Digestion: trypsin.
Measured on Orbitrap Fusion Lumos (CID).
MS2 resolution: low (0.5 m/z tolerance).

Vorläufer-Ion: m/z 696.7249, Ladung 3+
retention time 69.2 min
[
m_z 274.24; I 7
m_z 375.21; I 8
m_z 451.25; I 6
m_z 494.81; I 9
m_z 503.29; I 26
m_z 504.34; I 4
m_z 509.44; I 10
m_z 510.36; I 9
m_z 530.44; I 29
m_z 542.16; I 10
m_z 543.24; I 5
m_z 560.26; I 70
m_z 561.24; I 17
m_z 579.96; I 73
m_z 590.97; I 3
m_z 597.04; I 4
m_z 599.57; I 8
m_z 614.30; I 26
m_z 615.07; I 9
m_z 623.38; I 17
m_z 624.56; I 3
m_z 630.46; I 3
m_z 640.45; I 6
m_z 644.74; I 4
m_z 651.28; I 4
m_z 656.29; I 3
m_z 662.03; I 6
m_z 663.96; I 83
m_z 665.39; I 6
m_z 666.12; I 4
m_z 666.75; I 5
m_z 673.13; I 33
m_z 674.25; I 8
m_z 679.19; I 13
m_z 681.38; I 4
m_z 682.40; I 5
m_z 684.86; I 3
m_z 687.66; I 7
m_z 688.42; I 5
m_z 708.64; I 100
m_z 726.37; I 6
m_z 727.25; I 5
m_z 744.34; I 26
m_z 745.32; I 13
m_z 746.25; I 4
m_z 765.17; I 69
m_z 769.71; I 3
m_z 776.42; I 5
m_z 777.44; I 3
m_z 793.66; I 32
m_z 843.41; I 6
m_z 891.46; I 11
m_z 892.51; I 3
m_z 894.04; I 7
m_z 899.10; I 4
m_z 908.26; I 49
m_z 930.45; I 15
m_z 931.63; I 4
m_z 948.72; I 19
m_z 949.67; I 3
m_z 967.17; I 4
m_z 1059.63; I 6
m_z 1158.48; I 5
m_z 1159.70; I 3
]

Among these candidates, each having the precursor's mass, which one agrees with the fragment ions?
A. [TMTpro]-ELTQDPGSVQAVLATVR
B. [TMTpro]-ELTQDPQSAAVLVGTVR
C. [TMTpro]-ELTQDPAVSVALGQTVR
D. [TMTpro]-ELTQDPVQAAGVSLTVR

C, i.e. [TMTpro]-ELTQDPAVSVALGQTVR. How many b and y ions does each candidate match? 5 for A, 6 for B, 13 for C and 6 for D.

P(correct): 99%
Matched peaks: {"375.21": "y3", "494.81": "b6^2", "503.29": "y4", "504.34": "y4+i", "530.44": "b7^2", "560.26": "y5", "561.24": "y5+i", "579.96": "b8^2", "599.57": "y12^2", "614.30": "b9-H2O^2", "623.38": "b9^2", "656.29": "y6-NH3", "663.96": "b10-H2O^2", "673.13": "b10^2", "708.64": "b11^2", "726.37": "y7-H2O", "744.34": "y7", "745.32": "y7+i", "765.17": "b12^2", "776.42": "b4", "793.66": "b13^2", "843.41": "y8", "891.46": "b5", "892.51": "b5+i", "908.26": "b15^2", "930.45": "y9", "931.63": "y9+i", "948.72": "b16-H2O^2", "1059.63": "b7", "1158.48": "b8"}